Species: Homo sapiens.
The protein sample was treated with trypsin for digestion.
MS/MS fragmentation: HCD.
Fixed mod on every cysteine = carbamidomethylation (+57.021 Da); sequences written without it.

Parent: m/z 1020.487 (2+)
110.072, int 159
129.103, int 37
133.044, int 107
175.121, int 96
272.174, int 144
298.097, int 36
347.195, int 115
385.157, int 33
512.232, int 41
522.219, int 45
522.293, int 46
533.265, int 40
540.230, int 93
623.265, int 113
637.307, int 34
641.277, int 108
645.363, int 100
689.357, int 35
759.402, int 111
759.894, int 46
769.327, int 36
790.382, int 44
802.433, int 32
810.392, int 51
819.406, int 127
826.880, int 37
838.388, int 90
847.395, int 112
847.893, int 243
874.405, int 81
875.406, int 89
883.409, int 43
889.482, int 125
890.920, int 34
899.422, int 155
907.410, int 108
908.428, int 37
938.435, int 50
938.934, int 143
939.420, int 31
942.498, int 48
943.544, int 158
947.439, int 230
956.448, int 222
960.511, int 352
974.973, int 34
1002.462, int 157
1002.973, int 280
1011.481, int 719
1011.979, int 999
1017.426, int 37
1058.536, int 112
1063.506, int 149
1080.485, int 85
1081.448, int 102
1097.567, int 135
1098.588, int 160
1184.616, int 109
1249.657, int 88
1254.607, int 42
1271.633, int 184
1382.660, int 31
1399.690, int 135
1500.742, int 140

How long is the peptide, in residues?
It has 18 residues.

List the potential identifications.
ELCHTQSSHASLRADAEK
Confidence: 0.99

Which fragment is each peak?
prec-NH3++ = 1011.979, prec-H2O++ = 1011.481, y9+ = 960.511, b17++ = 947.439, y12+ = 1271.633, immonium H = 110.072, y16++ = 899.422, b17-NH3++ = 938.934, y14+ = 1500.742, y13+ = 1399.690, y10+ = 1097.567, y15++ = 819.406, y8+ = 889.482, y3+ = 347.195, b5-H2O+ = 623.265, b15++ = 847.395, y11+ = 1184.616, b5+ = 641.277, immonium C(cam) = 133.044, b4+ = 540.230, b15-H2O++ = 838.388, b16-NH3++ = 874.405, y15-H2O++ = 810.392, b17-H2O++ = 938.435, y9-H2O+ = 942.498, b4-H2O+ = 522.219, y12-NH3+ = 1254.607, a4+ = 512.232, y5+ = 533.265, y1-H2O+ = 129.103, b6+ = 769.327, internal CH = 298.097, y6+ = 689.357, y16-NH3++ = 890.920, b3-H2O+ = 385.157, y7+ = 802.433, y13-NH3+ = 1382.660

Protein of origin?
Ribosome-binding protein 1 (RRBP1, Q9P2E9), residues 890 to 907.